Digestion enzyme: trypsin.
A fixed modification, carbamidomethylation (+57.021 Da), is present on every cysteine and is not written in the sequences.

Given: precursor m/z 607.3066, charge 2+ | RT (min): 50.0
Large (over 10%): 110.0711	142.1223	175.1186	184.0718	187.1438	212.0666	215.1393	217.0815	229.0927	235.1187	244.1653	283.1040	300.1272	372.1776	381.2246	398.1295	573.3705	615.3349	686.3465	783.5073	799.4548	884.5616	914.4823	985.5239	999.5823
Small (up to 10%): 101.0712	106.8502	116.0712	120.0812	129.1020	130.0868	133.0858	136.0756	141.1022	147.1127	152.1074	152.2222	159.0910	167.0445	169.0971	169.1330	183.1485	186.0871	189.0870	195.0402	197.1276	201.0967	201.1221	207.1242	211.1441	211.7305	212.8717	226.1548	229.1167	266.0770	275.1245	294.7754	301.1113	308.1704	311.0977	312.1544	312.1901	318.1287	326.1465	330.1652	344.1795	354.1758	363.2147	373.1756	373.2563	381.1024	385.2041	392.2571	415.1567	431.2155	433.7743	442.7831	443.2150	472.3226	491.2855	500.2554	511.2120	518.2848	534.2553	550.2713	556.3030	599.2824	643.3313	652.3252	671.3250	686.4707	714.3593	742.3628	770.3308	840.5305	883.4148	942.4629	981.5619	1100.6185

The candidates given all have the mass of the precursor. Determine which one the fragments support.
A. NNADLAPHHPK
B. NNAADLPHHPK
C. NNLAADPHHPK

A, peptide NNADLAPHHPK. A count of matched b and y ions gives 14 for A, 12 for B and 10 for C.

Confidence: 0.99
Ions assigned:
110.0711	H immonium
129.1020	y_1-H2O
130.0868	y_1-NH3
147.1127	y_1
201.0967	a_2
212.0666	b_2-NH3
226.1548	y_2-H2O
229.0927	b_2
244.1653	y_2
283.1040	b_3-NH3
300.1272	b_3
301.1113	NAD internal
308.1704	y_5^2
363.2147	y_3-H2O
372.1776	PHH internal
381.2246	y_3
398.1295	b_4-NH3
415.1567	b_4
443.2150	APHH internal
511.2120	b_5-NH3
518.2848	y_4
534.2553	b_10^2
599.2824	b_6
615.3349	y_5
799.4548	y_7
914.4823	y_8
985.5239	y_9